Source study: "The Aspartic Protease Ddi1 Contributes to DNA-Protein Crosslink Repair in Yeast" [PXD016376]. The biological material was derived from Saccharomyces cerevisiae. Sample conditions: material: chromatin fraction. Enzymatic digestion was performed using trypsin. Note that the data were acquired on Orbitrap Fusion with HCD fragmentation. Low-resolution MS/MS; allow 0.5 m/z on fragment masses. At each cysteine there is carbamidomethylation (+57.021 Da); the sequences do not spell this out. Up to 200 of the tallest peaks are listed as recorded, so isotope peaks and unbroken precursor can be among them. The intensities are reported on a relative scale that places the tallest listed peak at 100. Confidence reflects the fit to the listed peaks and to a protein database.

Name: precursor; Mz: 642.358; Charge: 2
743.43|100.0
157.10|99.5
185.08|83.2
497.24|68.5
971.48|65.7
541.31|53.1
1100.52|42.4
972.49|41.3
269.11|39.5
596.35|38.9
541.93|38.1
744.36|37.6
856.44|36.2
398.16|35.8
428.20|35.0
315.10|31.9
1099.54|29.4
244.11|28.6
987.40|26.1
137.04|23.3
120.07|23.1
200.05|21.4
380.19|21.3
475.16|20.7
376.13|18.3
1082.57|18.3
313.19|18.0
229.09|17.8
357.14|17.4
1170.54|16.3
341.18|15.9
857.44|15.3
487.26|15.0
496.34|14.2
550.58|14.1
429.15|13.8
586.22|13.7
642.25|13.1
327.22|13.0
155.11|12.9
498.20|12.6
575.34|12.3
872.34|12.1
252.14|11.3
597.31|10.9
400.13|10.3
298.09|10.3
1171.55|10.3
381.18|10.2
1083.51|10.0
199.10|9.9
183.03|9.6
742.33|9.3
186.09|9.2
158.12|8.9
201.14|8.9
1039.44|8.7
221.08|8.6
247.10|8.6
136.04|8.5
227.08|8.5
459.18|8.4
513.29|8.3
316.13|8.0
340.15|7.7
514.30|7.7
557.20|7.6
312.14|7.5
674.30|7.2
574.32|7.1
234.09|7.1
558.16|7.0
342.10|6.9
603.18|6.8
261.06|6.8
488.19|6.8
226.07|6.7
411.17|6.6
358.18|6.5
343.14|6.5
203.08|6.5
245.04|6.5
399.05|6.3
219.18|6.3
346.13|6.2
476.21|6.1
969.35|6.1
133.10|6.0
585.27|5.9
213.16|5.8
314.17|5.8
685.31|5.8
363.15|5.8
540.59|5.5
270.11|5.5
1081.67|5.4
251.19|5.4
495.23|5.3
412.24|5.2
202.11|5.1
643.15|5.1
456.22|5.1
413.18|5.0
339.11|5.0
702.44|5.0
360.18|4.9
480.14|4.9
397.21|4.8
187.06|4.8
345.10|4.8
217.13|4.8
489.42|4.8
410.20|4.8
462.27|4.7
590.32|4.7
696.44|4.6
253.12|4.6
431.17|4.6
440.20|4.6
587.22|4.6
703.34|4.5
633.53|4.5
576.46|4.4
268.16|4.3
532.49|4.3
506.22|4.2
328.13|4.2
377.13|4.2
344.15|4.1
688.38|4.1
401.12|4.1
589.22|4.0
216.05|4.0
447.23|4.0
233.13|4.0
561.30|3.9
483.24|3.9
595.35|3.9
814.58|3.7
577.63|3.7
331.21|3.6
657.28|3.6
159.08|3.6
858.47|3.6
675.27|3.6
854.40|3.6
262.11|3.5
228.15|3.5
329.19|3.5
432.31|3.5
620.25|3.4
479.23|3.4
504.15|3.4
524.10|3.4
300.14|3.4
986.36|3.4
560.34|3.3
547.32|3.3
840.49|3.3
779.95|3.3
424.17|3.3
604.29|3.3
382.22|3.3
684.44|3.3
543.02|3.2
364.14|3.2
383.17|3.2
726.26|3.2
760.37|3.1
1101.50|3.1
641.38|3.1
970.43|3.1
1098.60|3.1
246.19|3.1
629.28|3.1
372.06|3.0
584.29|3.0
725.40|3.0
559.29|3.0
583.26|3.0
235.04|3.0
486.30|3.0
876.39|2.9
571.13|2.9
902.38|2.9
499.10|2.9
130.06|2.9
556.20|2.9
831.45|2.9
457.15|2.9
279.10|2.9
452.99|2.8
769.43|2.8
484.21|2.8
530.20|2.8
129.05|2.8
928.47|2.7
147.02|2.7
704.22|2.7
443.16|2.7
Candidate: IAQDIFVVENK(+8.01) (99%)
Formula: C52[13C]6H94N12[15N]2O18; Theoretical neutral mass: 1282.7013 Da; Matched intensity: 49%; Bond coverage: 10 of 10; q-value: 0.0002; From protein: ABC transporter ATP-binding protein ARB1 (ARB1, P40024)
Interpreted peaks: 120.07 immonium F, 137.04 y1-H2O, 155.11 y1, 157.10 a2, 185.08 b2, 252.14 y2-NH3, 269.11 y2, 313.19 b3, 380.19 y3-H2O, 398.16 y3, 399.05 y3 isotope, 400.13 a4, 410.20 b4-H2O, 411.17 b4-NH3, 428.20 b4, 429.15 b4 isotope, 479.23 y4-H2O, 497.24 y4, 498.20 y4 isotope, 513.29 a5, 541.31 b5, 596.35 y5, 597.31 y5 isotope, 688.38 b6, 725.40 y6-H2O, 743.43 y6, 744.36 y6 isotope, 769.43 b7-H2O, 856.44 y7, 857.44 y7 isotope, 971.48 y8, 972.49 y8 isotope, 1082.57 y9-NH3, 1083.51 y9-NH3 isotope, 1099.54 y9, 1170.54 y10, 1171.55 y10 isotope